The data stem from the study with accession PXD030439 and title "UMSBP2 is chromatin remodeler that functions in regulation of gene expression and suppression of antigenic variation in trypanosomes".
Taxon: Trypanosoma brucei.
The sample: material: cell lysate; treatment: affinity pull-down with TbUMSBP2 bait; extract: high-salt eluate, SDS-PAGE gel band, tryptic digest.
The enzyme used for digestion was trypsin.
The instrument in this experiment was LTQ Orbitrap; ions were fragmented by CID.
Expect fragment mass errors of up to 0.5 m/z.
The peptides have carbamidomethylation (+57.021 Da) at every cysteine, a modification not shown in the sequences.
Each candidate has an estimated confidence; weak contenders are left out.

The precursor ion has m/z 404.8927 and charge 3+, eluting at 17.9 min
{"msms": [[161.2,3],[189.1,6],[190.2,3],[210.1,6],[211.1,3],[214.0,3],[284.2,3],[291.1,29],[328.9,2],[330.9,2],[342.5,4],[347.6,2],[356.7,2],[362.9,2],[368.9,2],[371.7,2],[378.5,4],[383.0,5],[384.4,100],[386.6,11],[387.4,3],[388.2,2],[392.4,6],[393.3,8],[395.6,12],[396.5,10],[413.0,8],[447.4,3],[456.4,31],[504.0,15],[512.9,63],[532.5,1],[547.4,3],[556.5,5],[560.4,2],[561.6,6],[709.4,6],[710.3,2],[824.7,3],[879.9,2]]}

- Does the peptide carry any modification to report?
  No, none to report.

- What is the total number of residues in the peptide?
  12 residues long.

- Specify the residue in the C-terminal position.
  Lysine (K).

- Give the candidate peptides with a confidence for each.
  1) TSLSPGSHVVTK [98%]

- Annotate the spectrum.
  384.4: b8^2+
512.9: y10^2+
456.4: y9^2+
504.0: y10-H2O^2+
413.0: y8^2+
189.1: b2
709.4: y7-H2O
556.5: y11^2+
342.5: y10^3+
547.4: y11-H2O^2+
161.2: a2
284.2: b3-H2O
447.4: y9-H2O^2+
710.3: y7-H2O M+1